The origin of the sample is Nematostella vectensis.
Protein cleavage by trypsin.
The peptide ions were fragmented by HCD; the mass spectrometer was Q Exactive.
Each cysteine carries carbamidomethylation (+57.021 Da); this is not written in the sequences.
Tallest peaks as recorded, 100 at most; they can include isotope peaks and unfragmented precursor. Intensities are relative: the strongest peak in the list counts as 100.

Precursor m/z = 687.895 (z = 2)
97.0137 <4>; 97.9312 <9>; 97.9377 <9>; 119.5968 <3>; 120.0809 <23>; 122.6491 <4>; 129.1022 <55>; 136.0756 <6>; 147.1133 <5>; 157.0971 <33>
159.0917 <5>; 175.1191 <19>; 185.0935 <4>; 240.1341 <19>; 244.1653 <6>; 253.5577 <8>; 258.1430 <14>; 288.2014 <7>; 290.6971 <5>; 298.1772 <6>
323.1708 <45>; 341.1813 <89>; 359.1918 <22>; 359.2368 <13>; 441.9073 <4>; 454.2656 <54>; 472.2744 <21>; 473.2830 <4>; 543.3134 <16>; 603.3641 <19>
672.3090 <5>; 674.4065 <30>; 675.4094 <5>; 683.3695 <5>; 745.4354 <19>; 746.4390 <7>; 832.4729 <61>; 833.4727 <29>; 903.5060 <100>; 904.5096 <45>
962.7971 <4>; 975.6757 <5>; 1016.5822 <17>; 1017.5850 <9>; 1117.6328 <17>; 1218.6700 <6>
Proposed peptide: [Carbamyl]-ITTLASAAMIALR [fairly confident]
Elemental formula: C59H107N17O18S
Theoretical neutral mass: 1373.7701 Da
Explained intensity: 82%
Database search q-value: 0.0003
From protein: Uncharacterized protein (NEMVEDRAFT_v1g246312, A7SN52)
Taxon: Nematostella vectensis
Observed mass: 1373.775 Da
Order not fixed by the main ion series: M9-I10
Assignments:
m/z 129.1022: a1
m/z 157.0971: b1
m/z 175.1191: y1
m/z 240.1341: b2-H2O
m/z 258.1430: b2
m/z 288.2014: y2
m/z 341.1813: b3-H2O
m/z 359.1918: b3
m/z 359.2368: y3
m/z 454.2656: b4-H2O
m/z 472.2744: b4
m/z 543.3134: b5
m/z 603.3641: y5
m/z 674.4065: y6
m/z 675.4094: y6 isotope
m/z 683.3695: b7-H2O
m/z 745.4354: y7
m/z 746.4390: y7 isotope
m/z 832.4729: y8
m/z 833.4727: y8 isotope
m/z 903.5060: y9
m/z 904.5096: y9 isotope
m/z 1016.5822: y10
m/z 1017.5850: y10 isotope
m/z 1117.6328: y11
m/z 1218.6700: y12